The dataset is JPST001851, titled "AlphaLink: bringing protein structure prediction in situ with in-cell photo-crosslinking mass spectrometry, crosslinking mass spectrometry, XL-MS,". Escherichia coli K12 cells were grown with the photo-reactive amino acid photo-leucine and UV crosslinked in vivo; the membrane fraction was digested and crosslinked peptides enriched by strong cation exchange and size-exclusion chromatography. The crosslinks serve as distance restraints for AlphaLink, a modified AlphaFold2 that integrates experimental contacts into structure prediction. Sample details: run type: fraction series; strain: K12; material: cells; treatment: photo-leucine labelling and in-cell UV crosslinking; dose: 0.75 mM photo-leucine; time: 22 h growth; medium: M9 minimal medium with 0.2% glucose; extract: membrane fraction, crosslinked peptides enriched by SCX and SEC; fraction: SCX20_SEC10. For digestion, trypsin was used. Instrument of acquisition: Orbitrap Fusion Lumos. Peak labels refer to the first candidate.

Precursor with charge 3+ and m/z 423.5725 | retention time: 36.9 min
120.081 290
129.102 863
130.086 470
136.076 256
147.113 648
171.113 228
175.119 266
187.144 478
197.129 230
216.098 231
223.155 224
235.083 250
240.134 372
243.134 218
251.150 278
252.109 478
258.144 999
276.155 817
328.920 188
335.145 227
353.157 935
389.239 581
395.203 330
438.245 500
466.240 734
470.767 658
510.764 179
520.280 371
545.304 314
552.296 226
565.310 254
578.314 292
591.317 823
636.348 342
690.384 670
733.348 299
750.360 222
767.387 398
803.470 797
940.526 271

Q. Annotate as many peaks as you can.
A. 147.113 [y1] | 276.155 [y2] | 389.239 [y3] | 520.280 [y4] | 591.317 [y5] | 690.384 [y6] | 803.470 [y7] | 940.526 [y8] | 470.767 [y8^2+] | 578.314 [y10^2+] | 466.240 [b4] | 129.102 [y1-H2O] | 130.086 [y1-NH3] | 258.144 [y2-H2O] | 197.129 [b2-H2O] | 187.144 [a2] | 438.245 [a4] | 171.113 [internal VA] | 216.098 [internal TN] | 223.155 [internal HL-CO] | 243.134 [internal IE] | 251.150 [internal HL] | 252.109 [internal NH] | 335.145 [internal TNH-H2O] | 353.157 [internal TNH]

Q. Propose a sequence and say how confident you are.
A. ITNHLVAMIEK [almost certain]

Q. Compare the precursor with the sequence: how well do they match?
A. The calculated m/z is 423.5726, so the error is -0.1 ppm.

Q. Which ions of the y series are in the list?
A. y1, y2, y3, y4, y5, y6, y7, y8 and y10.

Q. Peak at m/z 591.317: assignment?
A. m/z 591.317 is labelled y5, which refers to the last 5 residues (AMIEK), charge 1+.